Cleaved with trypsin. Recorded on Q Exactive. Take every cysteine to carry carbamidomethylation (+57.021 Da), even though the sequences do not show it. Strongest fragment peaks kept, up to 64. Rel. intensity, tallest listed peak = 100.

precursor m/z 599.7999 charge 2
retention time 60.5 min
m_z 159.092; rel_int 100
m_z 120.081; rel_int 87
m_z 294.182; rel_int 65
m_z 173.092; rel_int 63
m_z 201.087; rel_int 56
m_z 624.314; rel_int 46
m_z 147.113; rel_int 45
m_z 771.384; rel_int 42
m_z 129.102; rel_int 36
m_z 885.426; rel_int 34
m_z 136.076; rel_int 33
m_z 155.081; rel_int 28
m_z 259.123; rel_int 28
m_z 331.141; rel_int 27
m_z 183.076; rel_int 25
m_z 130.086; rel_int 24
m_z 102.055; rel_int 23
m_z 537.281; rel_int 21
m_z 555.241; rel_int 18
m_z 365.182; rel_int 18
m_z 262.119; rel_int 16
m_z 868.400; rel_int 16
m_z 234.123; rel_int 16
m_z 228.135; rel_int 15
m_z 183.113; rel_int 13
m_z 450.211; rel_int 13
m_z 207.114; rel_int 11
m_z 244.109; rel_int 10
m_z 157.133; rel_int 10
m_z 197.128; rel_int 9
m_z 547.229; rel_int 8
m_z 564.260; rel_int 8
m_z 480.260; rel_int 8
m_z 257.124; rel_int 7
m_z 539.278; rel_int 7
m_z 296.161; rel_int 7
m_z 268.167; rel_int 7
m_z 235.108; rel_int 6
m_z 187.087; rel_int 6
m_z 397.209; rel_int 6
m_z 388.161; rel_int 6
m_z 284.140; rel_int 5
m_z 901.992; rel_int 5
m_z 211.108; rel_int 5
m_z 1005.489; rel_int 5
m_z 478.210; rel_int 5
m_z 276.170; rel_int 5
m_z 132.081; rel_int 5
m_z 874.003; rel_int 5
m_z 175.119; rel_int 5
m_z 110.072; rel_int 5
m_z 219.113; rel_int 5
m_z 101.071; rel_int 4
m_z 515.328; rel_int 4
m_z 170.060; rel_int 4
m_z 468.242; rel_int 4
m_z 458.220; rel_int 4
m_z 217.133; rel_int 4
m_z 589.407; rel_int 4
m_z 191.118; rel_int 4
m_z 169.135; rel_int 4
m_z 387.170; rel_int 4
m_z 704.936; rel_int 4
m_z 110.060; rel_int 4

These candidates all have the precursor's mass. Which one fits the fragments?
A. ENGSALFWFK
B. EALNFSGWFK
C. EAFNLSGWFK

B, which is EALNFSGWFK.

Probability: 99%
Fragment assignments: 159.092: imm W, 120.081: imm F, 294.182: y2, 173.092: a2, 201.087: b2, 624.314: y5, 147.113: y1, 771.384: y6, 129.102: y1-H2O, 885.426: y7, 331.141: int. SGW, 183.076: b2-H2O, 130.086: y1-NH3, 102.055: a1, 537.281: y4, 262.119: int. NF, 868.400: y7-NH3, 234.123: int. NF-CO, 228.135: int. LN, 207.114: int. FS-CO, 244.109: int. GW, 480.260: y3, 296.161: b3-H2O, 235.108: int. FS, 478.210: int. FSGW, 276.170: y2-H2O